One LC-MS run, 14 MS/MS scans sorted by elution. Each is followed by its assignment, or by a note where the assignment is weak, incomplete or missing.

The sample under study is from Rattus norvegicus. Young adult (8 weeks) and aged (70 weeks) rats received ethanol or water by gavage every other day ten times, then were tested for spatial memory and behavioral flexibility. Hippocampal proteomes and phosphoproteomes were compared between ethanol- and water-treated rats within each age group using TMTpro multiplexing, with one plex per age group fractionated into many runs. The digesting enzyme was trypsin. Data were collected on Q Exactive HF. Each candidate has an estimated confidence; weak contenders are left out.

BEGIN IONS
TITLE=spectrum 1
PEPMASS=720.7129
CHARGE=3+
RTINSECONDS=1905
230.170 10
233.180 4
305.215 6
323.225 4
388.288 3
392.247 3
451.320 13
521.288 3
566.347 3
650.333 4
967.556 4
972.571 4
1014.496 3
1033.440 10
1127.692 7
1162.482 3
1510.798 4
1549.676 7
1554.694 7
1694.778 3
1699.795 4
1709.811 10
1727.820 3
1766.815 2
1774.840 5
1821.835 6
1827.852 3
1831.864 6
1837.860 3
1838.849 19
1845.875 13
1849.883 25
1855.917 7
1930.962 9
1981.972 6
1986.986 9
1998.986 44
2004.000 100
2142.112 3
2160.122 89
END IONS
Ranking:
  (+304.21)-SEEGGD(-18.01)GDEK(+304.21)DK(+304.21) (20%)
  (+304.21)-SEEGGDGD(-18.01)EK(+304.21)DK(+304.21) (20%)
Neutral mass: 2159.117 Da
Marked peaks for the leading candidate: cleaved tag = 305.215, b1 = 392.247, y1 = 451.320, b2 = 521.288, y2 = 566.347, b3 = 650.333, b8 = 1033.440, y4 = 1127.692, b9 = 1162.482, y9 = 1510.798, b11 = 1709.811, precursor = 2160.122

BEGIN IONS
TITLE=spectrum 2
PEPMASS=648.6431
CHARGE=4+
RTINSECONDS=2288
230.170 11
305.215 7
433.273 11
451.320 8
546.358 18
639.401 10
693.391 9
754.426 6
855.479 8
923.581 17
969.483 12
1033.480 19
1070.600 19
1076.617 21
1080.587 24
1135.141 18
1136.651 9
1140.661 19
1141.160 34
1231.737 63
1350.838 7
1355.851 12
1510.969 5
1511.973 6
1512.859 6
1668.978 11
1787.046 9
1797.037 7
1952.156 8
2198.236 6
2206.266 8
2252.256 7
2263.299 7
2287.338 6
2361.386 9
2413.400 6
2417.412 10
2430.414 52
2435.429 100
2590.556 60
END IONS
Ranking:
  (+304.21)-K(+304.21)ADGVK(+304.21)PQTN(+0.98)STK(+304.21) (90%)
Chemical formula: C89[13C]28H199N21[15N]8O34
Precursor error: -0.1 ppm
Neutral mass: 2590.543 Da
Order not fixed by the main ion series: K1-D3, G4-K6, P7-Q8, S11-T12
Marked peaks: cleaved tag = 305.215, y1 = 451.320, y3 = 639.401, y4 = 754.426, y5 = 855.479, b3 = 923.581, y7 = 1080.587, b6 = 1511.973, y10 = 1668.978

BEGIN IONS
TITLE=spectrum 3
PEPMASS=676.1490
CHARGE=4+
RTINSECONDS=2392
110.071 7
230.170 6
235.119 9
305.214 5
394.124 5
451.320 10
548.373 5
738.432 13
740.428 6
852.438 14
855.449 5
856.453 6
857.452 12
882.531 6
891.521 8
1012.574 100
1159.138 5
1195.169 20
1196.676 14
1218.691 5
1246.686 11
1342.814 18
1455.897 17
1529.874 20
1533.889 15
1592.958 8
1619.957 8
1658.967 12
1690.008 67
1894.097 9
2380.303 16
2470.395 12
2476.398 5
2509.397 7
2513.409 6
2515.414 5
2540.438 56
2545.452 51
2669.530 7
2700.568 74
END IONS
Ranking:
  (+304.21)-K(+304.21)C(+57.02)DPHIGLLHR(+28.03)GTEK(+304.21) (85%)
Chemical formula: C101[13C]21H204N28[15N]6O31S
Precursor error: -0.4 ppm
Neutral mass: 2700.567 Da
Order not fixed by the main ion series: K1-D3, G7-L8, L9-R11, G12-E14
Marked peaks: imm H = 110.071, cleaved tag = 305.214, y1 = 451.320, y4 = 738.432, b3 = 1012.574, a5 = 1218.691, b5 = 1246.686, y9 = 1342.814, y10 = 1455.897, b8 = 1529.874, y11 = 1592.958, y12 = 1690.008

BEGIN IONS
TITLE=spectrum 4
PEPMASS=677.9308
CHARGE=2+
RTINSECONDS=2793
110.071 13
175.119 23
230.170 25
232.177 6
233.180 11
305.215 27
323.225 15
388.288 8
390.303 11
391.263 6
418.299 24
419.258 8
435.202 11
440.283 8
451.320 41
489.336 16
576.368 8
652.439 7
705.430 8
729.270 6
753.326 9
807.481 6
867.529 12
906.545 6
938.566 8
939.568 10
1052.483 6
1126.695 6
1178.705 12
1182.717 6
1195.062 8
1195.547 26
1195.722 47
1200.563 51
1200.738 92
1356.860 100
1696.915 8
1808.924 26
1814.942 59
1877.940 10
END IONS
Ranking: unidentified
Neutral mass: 1353.847 Da

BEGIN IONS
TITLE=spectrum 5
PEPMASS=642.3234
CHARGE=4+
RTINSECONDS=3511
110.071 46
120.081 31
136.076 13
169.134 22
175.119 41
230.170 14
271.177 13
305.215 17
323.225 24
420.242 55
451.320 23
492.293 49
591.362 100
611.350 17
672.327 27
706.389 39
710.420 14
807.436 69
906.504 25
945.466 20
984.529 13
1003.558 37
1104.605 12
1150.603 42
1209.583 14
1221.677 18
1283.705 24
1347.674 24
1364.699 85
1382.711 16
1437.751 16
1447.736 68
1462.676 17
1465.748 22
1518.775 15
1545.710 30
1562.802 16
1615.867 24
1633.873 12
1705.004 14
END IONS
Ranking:
  (+304.21)-DHDRRPS(+79.97)VDTPVTDVGFLR (90%)
Chemical formula: C101[13C]7H174N31[15N]2O37P
Precursor error: -0.6 ppm
Neutral mass: 2565.264 Da
Order not fixed by the main ion series: H2-D3, P6-D9, G16-L18
Marked peaks: imm H = 110.071, imm F = 120.081, y1 = 175.119, y2-NH3 = 271.177, cleaved tag = 305.215, b1 = 420.242, y4 = 492.293, y5 = 591.362, b3 = 672.327, y6 = 706.389, y7 = 807.436, y8 = 906.504, b5 = 984.529, y9 = 1003.558, y10 = 1104.605, b7-H3PO4 = 1150.603, b9-H3PO4 = 1364.699, b9 = 1462.676, b10-H3PO4 = 1465.748, b10-H2O = 1545.710, b11-H3PO4 = 1562.802

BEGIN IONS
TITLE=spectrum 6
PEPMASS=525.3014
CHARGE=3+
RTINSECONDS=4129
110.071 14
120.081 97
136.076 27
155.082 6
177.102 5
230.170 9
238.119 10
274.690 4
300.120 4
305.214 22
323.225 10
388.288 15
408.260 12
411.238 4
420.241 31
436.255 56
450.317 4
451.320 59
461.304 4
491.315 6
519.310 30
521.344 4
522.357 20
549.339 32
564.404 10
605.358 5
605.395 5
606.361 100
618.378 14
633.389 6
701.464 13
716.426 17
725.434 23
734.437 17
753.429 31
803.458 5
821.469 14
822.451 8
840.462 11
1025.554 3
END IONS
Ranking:
  (+304.21)-MIGFSET(-18.01)AK(+304.21) (85%)
  (+304.21)-MIGFSE(-18.01)TAK(+304.21) (5%)
Chemical formula: C59[13C]14H118N12[15N]4O19S
Precursor error: -0.5 ppm
Neutral mass: 1572.882 Da
Order not fixed by the main ion series: none
Marked peaks for the leading candidate: imm F = 120.081, internal-T(-18.01)A = 155.082, internal-SET(-18.01) = 300.120, cleaved tag = 305.214, a1 = 408.260, y5^2 = 411.238, b1 = 436.255, y1 = 451.320, a2 = 521.344, y2 = 522.357, b2 = 549.339, y3 = 605.395, b3 = 606.361, y4-H2O = 716.426, a4 = 725.434, y4 = 734.437, b4 = 753.429, y5-H2O = 803.458, y5 = 821.469, b5-H2O = 822.451, b5 = 840.462, y7 = 1025.554

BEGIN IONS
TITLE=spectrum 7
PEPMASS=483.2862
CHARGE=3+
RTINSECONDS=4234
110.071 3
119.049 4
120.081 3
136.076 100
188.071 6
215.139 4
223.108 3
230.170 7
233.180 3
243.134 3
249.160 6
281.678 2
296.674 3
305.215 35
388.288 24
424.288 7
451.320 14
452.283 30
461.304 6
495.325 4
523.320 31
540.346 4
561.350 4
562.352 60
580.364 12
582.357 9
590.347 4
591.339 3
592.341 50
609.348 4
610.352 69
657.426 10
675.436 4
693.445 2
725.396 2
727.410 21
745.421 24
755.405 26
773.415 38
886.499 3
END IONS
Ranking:
  (+304.21)-FASYIE(-18.01)K(+304.21) (90%)
Chemical formula: C57[13C]14H108N10[15N]4O17
Precursor error: -0.0 ppm
Neutral mass: 1446.837 Da
Order not fixed by the main ion series: none
Marked peaks: imm F = 120.081, imm Y = 136.076, y2^2 = 281.678, cleaved tag = 305.215, a1 = 424.288, y1 = 451.320, b1 = 452.283, a2 = 495.325, b2 = 523.320, y2 = 562.352, a3 = 582.357, b3-H2O = 592.341, b3 = 610.352, y3-H2O = 657.426, y3 = 675.436, a4 = 745.421, b4-H2O = 755.405, b4 = 773.415, b5 = 886.499

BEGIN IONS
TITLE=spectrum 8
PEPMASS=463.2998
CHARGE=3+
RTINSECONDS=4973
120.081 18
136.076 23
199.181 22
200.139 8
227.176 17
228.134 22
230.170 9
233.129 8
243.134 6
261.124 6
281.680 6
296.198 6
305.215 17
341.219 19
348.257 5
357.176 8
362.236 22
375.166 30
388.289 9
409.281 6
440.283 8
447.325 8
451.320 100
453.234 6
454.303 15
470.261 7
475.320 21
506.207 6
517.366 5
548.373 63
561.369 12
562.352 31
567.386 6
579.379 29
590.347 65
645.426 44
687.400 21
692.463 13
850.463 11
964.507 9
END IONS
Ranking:
  LLLNLELQK(+304.21) (98%)
Chemical formula: C58[13C]7H115N13[15N]2O17
Precursor error: +0.3 ppm
Neutral mass: 1386.878 Da
Order not fixed by the main ion series: L3-N4
Marked peaks: a2 = 199.181, b2 = 227.176, y2-NH3^2 = 281.680, cleaved tag = 305.215, internal-LLN = 341.219, internal-NLE = 357.176, y1 = 451.320, b4 = 454.303, internal-LNLE = 470.261, y2-H2O = 561.369, y2-NH3 = 562.352, b5 = 567.386, y2 = 579.379, y3 = 692.463

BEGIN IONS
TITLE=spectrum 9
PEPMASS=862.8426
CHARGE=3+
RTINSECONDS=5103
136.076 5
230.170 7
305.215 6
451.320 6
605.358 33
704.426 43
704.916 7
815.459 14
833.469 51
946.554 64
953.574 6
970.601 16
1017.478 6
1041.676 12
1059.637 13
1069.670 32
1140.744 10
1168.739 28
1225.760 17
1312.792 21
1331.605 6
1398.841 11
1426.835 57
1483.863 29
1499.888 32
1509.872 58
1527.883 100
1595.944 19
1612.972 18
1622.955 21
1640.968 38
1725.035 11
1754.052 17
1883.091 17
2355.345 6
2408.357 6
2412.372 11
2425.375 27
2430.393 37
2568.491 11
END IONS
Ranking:
  (+304.21)-DRLPLAVVGSNTIIEVN(-17.03)GK(+304.21) (70%)
Neutral mass: 2585.506 Da
Marked peaks: cleaved tag = 305.215, y1 = 451.320, y3 = 605.358, y4 = 704.426, b11-H2O^2 = 704.916, y5-H2O = 815.459, y5 = 833.469, y6 = 946.554, b6-NH3 = 953.574, b6 = 970.601, a7 = 1041.676, y7 = 1059.637, b7 = 1069.670, a8 = 1140.744, b8 = 1168.739, b9 = 1225.760, b10 = 1312.792, a11 = 1398.841, b11 = 1426.835, a12 = 1499.888, b12-H2O = 1509.872, b12 = 1527.883, a13 = 1612.972, b13-H2O = 1622.955, b13 = 1640.968, b14 = 1754.052, b15 = 1883.091

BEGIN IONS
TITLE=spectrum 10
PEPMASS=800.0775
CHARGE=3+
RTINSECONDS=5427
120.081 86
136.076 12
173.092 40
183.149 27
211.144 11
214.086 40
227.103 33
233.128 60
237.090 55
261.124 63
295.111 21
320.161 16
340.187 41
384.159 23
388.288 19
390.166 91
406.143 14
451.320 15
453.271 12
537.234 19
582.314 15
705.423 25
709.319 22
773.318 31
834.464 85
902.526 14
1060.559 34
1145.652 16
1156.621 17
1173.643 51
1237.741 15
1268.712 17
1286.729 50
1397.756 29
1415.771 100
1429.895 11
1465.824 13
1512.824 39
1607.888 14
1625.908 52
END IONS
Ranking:
  TNGK(+304.21)EPELLEPIPYEFM(+15.99)A (99%)
Chemical formula: C103[13C]7H169N21[15N]2O34S
Precursor error: +0.3 ppm
Neutral mass: 2397.211 Da
Order not fixed by the main ion series: T1-K4, P6-E7, P13-E15, M17-A18
Marked peaks: imm F = 120.081, imm Y = 136.076, y2-CH4SO = 173.092, internal-PI-CO = 183.149, internal-PI = 211.144, internal-EP = 227.103, internal-PY-CO = 233.128, y2 = 237.090, internal-PY = 261.124, internal-FM(+15.99) = 295.111, y3-CH4SO = 320.161, internal-PEL = 340.187, y3 = 384.159, internal-PYE = 390.166, internal-PELL = 453.271, internal-PYEF = 537.234, internal-PELLE = 582.314, b4 = 705.423, y6-CH4SO = 709.319, y6 = 773.318, b5 = 834.464, b7 = 1060.559, a8 = 1145.652, b8-NH3 = 1156.621, b8 = 1173.643, b9-H2O = 1268.712, b9 = 1286.729, b10-H2O = 1397.756, b10 = 1415.771, b11 = 1512.824, b12-H2O = 1607.888, b12 = 1625.908

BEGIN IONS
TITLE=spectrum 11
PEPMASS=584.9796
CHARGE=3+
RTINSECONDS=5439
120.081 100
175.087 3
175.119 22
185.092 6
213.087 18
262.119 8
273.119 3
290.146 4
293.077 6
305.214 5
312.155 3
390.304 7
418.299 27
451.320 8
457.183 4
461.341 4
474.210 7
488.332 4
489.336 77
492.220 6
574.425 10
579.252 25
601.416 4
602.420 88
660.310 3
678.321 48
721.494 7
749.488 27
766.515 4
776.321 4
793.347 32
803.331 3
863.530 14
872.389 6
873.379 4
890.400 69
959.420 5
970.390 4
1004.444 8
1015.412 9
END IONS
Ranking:
  (+304.21)-LALFNPDVSW(+15.99)DR (90%)
Chemical formula: C74[13C]7H122N18[15N]2O23
Precursor error: +0.1 ppm
Neutral mass: 1751.917 Da
Order not fixed by the main ion series: none
Marked peaks: imm F = 120.081, y1 = 175.119, internal-PD-CO = 185.092, internal-PD = 213.087, internal-FN = 262.119, y2-NH3 = 273.119, y2 = 290.146, cleaved tag = 305.214, internal-PDV = 312.155, a1 = 390.304, b1 = 418.299, a2 = 461.341, y3-H2O = 474.210, b2 = 489.336, y3 = 492.220, a3 = 574.425, y4 = 579.252, b3 = 602.420, y5-H2O = 660.310, y5 = 678.321, a4 = 721.494, b4 = 749.488, y6-NH3 = 776.321, y6 = 793.347, b5 = 863.530, y7-H2O = 872.389, y7-NH3 = 873.379, y7 = 890.400, y8 = 1004.444

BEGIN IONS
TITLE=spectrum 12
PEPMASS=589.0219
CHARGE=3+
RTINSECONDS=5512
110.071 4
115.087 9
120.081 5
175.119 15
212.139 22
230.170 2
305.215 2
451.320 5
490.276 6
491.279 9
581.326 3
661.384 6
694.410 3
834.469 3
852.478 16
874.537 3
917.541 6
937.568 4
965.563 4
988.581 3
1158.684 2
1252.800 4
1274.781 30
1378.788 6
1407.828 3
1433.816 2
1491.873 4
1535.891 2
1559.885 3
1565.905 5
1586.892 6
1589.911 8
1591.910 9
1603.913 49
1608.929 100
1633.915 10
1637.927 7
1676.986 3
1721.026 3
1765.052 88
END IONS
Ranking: no confident match
Neutral mass: 1764.044 Da

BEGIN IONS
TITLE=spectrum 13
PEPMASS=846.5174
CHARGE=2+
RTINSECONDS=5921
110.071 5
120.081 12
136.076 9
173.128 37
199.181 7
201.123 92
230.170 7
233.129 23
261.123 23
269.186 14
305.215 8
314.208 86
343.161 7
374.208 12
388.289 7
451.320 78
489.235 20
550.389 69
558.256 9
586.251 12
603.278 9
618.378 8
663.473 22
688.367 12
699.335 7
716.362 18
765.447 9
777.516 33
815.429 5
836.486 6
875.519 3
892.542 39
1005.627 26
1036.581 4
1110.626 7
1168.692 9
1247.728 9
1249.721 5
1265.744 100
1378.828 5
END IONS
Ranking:
  SLLIPYLDNLVK(+304.21) (99%)
Chemical formula: C74[13C]7H135N15[15N]2O21
Precursor error: +0.5 ppm
Neutral mass: 1691.020 Da
Order not fixed by the main ion series: S1-L2
Marked peaks: imm Y = 136.076, a2 = 173.128, b2 = 201.123, internal-PY-CO = 233.129, internal-PY = 261.123, cleaved tag = 305.215, b3 = 314.208, internal-LDN = 343.161, internal-IPY = 374.208, y1 = 451.320, internal-PYLD = 489.235, y2 = 550.389, internal-PYLDN = 603.278, y3 = 663.473, internal-PYLDNL = 716.362, y4 = 777.516, y5-NH3 = 875.519, y5 = 892.542, y6 = 1005.627, y7 = 1168.692, y8-H2O = 1247.728, y8 = 1265.744, y9 = 1378.828

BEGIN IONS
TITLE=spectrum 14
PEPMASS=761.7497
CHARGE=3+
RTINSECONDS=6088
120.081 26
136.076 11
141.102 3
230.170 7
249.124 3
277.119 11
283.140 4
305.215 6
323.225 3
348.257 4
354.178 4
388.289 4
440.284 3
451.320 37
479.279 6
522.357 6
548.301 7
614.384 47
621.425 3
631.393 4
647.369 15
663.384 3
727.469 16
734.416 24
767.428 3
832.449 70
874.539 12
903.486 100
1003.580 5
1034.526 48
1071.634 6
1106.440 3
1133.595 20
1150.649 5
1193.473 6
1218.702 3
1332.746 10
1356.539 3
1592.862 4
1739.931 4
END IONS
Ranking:
  (+304.21)-QN(+0.98)VNAAMVFEFLYK(+304.21) (90%)
  (+304.21)-Q(+0.98)NVNAAMVFEFLYK(+304.21) (10%)
Chemical formula: C94[13C]14H165N19[15N]4O28S
Precursor error: +0.3 ppm
Neutral mass: 2282.227 Da
Order not fixed by the main ion series: Q1-N2, N4-A5
Marked peaks for the leading candidate: imm F = 120.081, imm Y = 136.076, internal-FE-CO = 249.124, internal-FE = 277.119, cleaved tag = 305.215, y1 = 451.320, b2 = 548.301, y2 = 614.384, b3 = 647.369, y3 = 727.469, b5 = 832.449, y4 = 874.539, b6 = 903.486, y5 = 1003.580, b7 = 1034.526, b8 = 1133.595, y6 = 1150.649